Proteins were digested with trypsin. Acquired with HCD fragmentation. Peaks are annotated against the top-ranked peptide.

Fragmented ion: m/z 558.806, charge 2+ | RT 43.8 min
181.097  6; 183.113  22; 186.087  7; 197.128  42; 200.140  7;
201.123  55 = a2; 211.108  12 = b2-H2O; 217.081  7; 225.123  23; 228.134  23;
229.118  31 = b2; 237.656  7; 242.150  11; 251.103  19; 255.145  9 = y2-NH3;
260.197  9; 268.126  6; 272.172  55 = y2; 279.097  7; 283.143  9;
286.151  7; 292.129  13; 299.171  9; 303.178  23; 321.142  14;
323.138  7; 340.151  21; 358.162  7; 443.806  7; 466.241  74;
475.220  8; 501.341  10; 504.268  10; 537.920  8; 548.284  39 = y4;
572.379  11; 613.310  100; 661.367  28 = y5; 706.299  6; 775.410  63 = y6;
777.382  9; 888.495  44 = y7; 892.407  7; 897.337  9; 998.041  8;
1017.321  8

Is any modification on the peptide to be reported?
None.

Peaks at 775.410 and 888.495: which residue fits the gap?
Gap: 113.085 | Match: leucine or isoleucine (L/I) | Residue mass: 113.084

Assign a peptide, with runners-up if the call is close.
EVINLFEPR [0.99]

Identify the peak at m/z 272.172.
The peak at m/z 272.172 belongs to y2, i.e. the last 2 residues (PR), charge 1+.

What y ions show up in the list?
y2, y4, y5, y6 and y7.

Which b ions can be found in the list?
b2.